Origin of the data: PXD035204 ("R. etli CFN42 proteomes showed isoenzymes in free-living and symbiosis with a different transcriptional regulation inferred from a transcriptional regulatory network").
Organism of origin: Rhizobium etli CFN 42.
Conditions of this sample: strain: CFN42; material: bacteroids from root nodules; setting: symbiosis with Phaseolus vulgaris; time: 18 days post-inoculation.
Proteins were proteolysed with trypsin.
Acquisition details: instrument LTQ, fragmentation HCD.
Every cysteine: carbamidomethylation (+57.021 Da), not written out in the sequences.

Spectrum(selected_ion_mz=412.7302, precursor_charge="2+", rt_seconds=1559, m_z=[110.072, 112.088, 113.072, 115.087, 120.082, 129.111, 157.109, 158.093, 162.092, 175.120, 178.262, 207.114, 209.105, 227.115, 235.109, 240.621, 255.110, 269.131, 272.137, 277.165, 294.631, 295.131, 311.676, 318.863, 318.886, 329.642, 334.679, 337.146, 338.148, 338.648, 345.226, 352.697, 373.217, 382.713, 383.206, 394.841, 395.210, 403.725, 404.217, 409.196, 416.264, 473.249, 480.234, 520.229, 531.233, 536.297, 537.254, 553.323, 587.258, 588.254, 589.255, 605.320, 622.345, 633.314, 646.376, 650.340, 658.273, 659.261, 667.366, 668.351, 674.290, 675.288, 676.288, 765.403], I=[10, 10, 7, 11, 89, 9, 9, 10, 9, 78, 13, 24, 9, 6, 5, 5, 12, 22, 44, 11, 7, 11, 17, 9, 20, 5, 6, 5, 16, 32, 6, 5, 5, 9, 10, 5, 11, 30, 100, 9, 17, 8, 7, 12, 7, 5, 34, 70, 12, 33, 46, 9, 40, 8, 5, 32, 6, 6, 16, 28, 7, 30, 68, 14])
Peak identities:
175.120,y1 +R
345.226,y3 +GI
416.264,y4 +A
553.323,y5 +H
277.165,y5++
668.351,y6 +D
334.679,y6++
272.137,b2 +RD
409.196,b3 +H
480.234,b4 +A
240.621,b4++
537.254,b5 +G
269.131,b5++
650.340,b6 +I
157.109,y1-H2O
158.093,y1-NH3
536.297,y5-NH3
255.110,b2-NH3
520.229,b5-NH3
633.314,b6-NH3
622.345,a6
403.725,parent-H2O++
404.217,parent-NH3++
209.105,int HA
110.072,immonium H
112.088,immonium R-NH3
Assignment: RDHAGIR
Match probability: 99%
Modifications: none
Theoretical neutral mass: 823.4413 Da
Backbone bonds with an ion: 6 of 6
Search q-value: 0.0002
Protein: L-seryl-tRNA(Ser) selenium transferase protein (selA, Q2K0Y3)
Measured neutral mass: 823.446 Da